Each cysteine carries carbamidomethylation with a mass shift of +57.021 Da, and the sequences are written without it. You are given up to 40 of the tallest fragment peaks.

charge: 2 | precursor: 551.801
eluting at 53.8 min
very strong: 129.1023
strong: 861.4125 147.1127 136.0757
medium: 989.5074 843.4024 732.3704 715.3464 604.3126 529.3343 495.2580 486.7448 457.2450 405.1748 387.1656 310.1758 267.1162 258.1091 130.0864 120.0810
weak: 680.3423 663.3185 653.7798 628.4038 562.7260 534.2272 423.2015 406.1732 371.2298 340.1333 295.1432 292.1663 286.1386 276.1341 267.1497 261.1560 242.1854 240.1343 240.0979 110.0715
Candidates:
1. IKEQFFYK (99%)
Modified residues: none | Formula: C55H79N11O13 | Matched intensity: 86% | Order not fixed by the main ion series: none
Matched peaks:
y1-H2O	129.1023
y6	861.4125
y1	147.1127
imm Y	136.0757
y1-NH3	130.0864
y2	310.1758
y7^2	495.2580
internal-EQF-H2O	387.1656
y7	989.5074
y3	457.2450
imm F	120.0810
y6-H2O	843.4024
y4	604.3126
internal-EQF	405.1748
internal-EQ	258.1091
y7-NH3^2	486.7448
y5	732.3704
y5-NH3	715.3464
internal-QFF	423.2015
internal-EQ-H2O	240.0979
b2	242.1854
b3	371.2298
internal-FF	295.1432
internal-FF-CO	267.1497
y2-H2O	292.1663
internal-QF	276.1341

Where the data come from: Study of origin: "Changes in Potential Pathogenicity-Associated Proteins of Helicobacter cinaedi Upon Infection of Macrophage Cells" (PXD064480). Organism(s): Helicobacter cinaedi CCUG 18818 = ATCC BAA-847. Proteome of Helicobacter cinaedi strain BAA-847 was profiled under standard culture conditions and after 24 h infection of M1-type macrophages derived from donor blood, to find proteins linked to pathogenicity and foam cell formation. Sample details: strain: ATCC BAA-847. The protease used was trypsin. Instrument = Q Exactive HF.